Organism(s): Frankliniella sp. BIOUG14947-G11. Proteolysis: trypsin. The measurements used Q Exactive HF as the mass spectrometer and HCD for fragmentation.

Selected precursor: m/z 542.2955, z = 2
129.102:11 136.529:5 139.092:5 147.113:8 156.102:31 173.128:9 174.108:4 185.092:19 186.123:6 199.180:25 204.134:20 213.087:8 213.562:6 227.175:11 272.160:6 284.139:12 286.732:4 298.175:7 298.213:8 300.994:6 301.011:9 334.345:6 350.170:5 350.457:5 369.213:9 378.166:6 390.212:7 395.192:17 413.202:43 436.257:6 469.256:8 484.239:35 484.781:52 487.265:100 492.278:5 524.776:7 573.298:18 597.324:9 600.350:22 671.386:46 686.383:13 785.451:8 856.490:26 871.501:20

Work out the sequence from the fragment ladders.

Since the precursor at m/z 542.2955 has charge 2+, its neutral mass is 1082.576 Da.

y series, read from the C-terminus, beginning at water plus a proton (19.018):
y1 147.113: +128.095 = K
y2 204.134: +57.021 = G
y3 390.212: +186.078 = W
y4 487.265: +97.053 = P
y5 600.350: +113.085 = L/I
y6 671.386: +71.036 = A
y? 871.501: +200.115 = tentatively L/I + S, or T + V, order unknown
The last y ion falls 212.08 short of MH+, which corresponds to tentatively D + P, order unknown

The b ions, taken from the N-terminus, build up from a proton (1.007):
b2 213.087: +212.080 = tentatively D + P, order unknown
b? 413.202: +200.115 = tentatively L/I + S, or T + V, order unknown
b? 484.239: +71.037 = A
b? 597.324: +113.085 = L/I

So far the sequence reads (212.080 Da)(200.115 Da)ALPWGK, with masses in place of the unread parts. L stands for leucine or isoleucine, which have the same mass.

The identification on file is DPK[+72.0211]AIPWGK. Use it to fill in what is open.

- DP: calculated 212.080, observed 212.080
- K[+72.0211]: calculated 200.116, observed 200.115
Total: 1082.576 Da calculated, 1082.576 Da from the precursor.

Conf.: 90%
Ion assignments:
y1-H2O+	129.102
y1+	147.113
a2+	185.092
y2-H2O+	186.123
y2+	204.134
b2+	213.087
int(K[+72.0211]A)	272.160
int(PW)	284.139
int(PK[+72.0211])	298.175
int(PK[+72.0211]A)	369.213
y3+	390.212
b3-H2O+	395.192
b3+	413.202
y7++	436.257
y4-H2O+	469.256
b4+	484.239
y8++	484.781
y4+	487.265
b5+	597.324
y5+	600.350
y6+	671.386
y7+	871.501